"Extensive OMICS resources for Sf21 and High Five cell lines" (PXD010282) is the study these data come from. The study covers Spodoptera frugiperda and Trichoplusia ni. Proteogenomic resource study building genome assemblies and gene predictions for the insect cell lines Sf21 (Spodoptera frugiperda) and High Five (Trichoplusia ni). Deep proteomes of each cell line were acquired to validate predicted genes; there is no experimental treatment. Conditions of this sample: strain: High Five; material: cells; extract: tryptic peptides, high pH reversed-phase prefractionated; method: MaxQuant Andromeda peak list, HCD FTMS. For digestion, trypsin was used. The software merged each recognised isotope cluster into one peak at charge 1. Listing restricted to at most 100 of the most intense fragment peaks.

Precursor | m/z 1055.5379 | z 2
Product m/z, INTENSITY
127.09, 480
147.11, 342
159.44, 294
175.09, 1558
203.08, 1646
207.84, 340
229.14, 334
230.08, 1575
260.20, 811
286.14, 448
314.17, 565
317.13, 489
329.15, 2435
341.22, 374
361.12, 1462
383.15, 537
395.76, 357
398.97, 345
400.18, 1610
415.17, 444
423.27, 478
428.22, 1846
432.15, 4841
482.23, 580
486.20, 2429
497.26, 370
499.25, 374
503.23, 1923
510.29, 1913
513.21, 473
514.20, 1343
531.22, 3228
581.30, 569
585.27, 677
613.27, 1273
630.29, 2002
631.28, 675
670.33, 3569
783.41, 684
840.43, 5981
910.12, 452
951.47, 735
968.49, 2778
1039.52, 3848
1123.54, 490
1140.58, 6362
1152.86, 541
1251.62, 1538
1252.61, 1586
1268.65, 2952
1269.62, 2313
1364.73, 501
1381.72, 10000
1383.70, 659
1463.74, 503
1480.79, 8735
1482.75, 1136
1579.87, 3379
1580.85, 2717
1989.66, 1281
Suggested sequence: AMNDVVVLQTAQGLC[+57.0215]SYLK
ID confidence: 90%
Close rivals: AMNDVVVLQTAQGLC[+57.0215]SYIK [5%]
The sequence fits with Ile and with Leu.
PTMs: carbamidomethylation on C15 | Formula: C91H152N24O29S2 | Backbone bonds with an ion: 17 of 18 | Measured neutral mass: 2109.061 Da
Fragment annotation (best match): 147.11: y1 +K, 260.20: y2 +L, 423.27: y3 +Y, 510.29: y4 +S, 670.33: y5 +C[+57.0215], 783.41: y6 +L, 840.43: y7 +G, 968.49: y8 +Q, 1039.52: y9 +A, 1140.58: y10 +T, 1268.65: y11 +Q, 1381.72: y12 +L, 1480.79: y13 +V, 1579.87: y14 +V, 203.08: b2 +AM, 317.13: b3 +N, 432.15: b4 +D, 531.22: b5 +V, 630.29: b6 +V, 951.47: y8-NH3, 1123.54: y10-NH3, 1251.62: y11-NH3, 1463.74: y13-NH3, 513.21: b5-H2O, 514.20: b5-NH3, 613.27: b6-NH3, 175.09: a2, 503.23: a5, 230.08: internal ND, 314.17: internal DVV, 329.15: internal NDV, 341.22: internal VLQ, 361.12: internal MND, 428.22: internal NDVV